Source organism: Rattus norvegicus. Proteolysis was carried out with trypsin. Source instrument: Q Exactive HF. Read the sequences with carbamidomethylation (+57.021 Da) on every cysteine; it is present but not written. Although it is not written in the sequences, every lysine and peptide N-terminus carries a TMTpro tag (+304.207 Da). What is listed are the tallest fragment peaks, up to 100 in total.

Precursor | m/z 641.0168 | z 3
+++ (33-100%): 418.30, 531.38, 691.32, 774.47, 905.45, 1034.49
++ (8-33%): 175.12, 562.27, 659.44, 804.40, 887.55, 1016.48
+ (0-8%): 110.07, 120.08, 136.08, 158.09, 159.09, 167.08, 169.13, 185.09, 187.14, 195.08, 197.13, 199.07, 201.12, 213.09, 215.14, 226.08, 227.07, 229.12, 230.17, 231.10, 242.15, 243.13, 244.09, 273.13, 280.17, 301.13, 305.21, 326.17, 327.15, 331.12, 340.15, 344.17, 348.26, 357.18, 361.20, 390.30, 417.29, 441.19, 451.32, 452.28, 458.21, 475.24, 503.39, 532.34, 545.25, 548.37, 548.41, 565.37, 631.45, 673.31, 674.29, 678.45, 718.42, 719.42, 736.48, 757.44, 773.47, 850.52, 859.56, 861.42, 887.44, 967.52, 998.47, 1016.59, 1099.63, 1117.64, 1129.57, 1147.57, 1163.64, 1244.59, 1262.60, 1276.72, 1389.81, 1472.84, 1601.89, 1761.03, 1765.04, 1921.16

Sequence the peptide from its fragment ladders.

Precursor record: m/z 641.0168 | charge 3+ | neutral mass 1920.029 Da.

Starting from water plus a proton (19.018), the y series reads from the C-terminus:
y1 175.12: +156.10 = R
y2 361.20: +186.08 = W
y3 475.24: +114.04 = N
y4 562.27: +87.03 = S
y5 691.32: +129.05 = E
y6 804.40: +113.08 = L/I
y7 905.45: +101.05 = T
y8 1034.49: +129.04 = E
y9 1147.57: +113.08 = L/I
y10 1262.60: +115.03 = D
What is left from the last y ion to MH+: 658.44 = an unread stretch

We read the b series from the N-terminus, starting from a proton (1.007):
b1 418.30: +417.29 = L/I with the terminal +304.21
b2 531.38: +113.08 = L/I
b3 659.44: +128.06 = Q
b4 774.47: +115.03 = D
b5 887.55: +113.08 = L/I
b6 1016.59: +129.04 = E
b7 1117.64: +101.05 = T

The matched peptide reads IIQDIETIESNWR and has a calculated mass of 1920.028 Da. Caveat: nothing in these steps tells L from I.

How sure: confident
Labelled peaks:
- b4, 774.47
- b1, 418.30
- y5, 691.32
- b2, 531.38
- y7, 905.45
- y8, 1034.49
- y4, 562.27
- y6, 804.40
- b3, 659.44
- y8-H2O, 1016.48
- b5, 887.55
- y1, 175.12
- int QD, 244.09
- int TI-CO, 187.14
- b7-H2O, 1099.63
- a1, 390.30
- int DI-CO, 201.12
- int IQD, 357.18
- b6, 1016.59
- Imm-W, 159.09
- cleaved tag, 305.21
- b4-NH3, 757.44
- y2-NH3, 344.17
- y2, 361.20
- y3, 475.24
- y5-H2O, 673.31
- int TI, 215.14
- int ET-H2O, 213.09
- y10, 1262.60
- int IE, 243.13
- y9, 1147.57
- b7, 1117.64
- a5, 859.56
- y3-NH3, 458.21
- y5-NH3, 674.29
- y7-H2O, 887.44
- y1-NH3, 158.09
- y10-H2O, 1244.59
- int IQ, 242.15
- y4-NH3, 545.25
- int DI, 229.12
- y9-H2O, 1129.57
- a2, 503.39
- int NW, 301.13
- int ET, 231.10
- int TI-H2O, 197.13
- a3, 631.45
- int NW-CO, 273.13
- int ESN, 331.12